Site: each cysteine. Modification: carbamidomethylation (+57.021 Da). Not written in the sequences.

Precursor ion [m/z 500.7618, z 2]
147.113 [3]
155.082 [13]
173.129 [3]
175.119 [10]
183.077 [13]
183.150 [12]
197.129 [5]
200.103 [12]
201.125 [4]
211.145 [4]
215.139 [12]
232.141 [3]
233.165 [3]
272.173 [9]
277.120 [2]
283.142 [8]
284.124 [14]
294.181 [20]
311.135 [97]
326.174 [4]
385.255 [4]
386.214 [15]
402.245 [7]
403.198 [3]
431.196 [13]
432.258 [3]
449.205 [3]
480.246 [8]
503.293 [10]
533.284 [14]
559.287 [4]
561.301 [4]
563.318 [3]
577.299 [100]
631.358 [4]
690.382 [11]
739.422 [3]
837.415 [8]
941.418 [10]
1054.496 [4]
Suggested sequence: (pyro)-QAQLPGEFK - 90%
Formula: C46H69N11O14 | Mass error: +6.5 ppm | Intensity explained: 69% | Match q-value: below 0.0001 | From protein: W2 domain-containing protein (BJF96_g1679, A0A2J8EY37) | Order taken from the database: Q1-A2, G6-E7
Matched peaks: 147.113 [y1]; 155.082 [a2]; 183.077 [b2]; 183.150 [internal-LP-CO]; 200.103 [internal-AQ]; 211.145 [internal-LP]; 277.120 [internal-EF]; 283.142 [a3]; 284.124 [internal-PGE]; 294.181 [y2]; 311.135 [b3]; 431.196 [internal-PGEF]; 480.246 [y4]; 559.287 [y5-H2O]; 577.299 [y5]; 690.382 [y6]

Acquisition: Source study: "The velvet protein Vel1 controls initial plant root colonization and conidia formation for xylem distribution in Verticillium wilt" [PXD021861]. Source species: Verticillium dahliae JR2. Conditions of this sample: strain: JR2; material: mycelium; medium: potato dextrose medium; time: 72 h growth; extract: GFP-Trap affinity pull-down. Cleavage enzyme: trypsin. Instrument: Q Exactive HF. Charge deconvolution was applied to those fragments whose charge was readable.